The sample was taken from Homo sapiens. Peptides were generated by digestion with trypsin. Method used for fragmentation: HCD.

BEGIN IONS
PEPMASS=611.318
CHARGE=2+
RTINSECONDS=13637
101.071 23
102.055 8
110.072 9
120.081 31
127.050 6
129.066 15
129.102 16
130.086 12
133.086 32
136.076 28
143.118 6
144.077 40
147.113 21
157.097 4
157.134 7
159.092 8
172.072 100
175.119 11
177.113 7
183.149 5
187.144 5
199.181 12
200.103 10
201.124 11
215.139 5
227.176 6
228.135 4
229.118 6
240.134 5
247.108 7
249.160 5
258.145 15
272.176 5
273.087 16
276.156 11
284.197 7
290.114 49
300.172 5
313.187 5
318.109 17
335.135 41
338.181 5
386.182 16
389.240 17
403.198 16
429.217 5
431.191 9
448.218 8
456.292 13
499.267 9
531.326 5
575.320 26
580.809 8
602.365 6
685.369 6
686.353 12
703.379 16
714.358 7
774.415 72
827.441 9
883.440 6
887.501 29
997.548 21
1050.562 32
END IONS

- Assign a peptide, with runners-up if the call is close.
  (carb)-QYLAQWLEK - high

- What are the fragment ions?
  101.071 (imm(Q)), 102.055 (imm(E)), 129.102 (y1-18), 130.086 (y1-17), 136.076 (imm(Y)), 144.077 (a1), 147.113 (y1), 159.092 (imm(W)), 172.072 (b1), 200.103 (int AQ), 258.145 (y2-18), 272.176 (int WL-28), 276.156 (y2), 300.172 (int WL), 313.187 (int LAQ), 318.109 (b2-17), 335.135 (b2), 386.182 (int AQW), 389.240 (y3), 429.217 (int WLE), 431.191 (b3-17), 448.218 (b3), 499.267 (int LAQW), 575.320 (y4), 685.369 (y5-18), 686.353 (y5-17), 703.379 (y5), 774.415 (y6), 887.501 (y7), 1050.562 (y8)

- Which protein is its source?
  Signal transducer and activator of transcription 1-alpha/beta (STAT1, P42224), residues 32 to 40.

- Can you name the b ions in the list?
  b1, b2 and b3.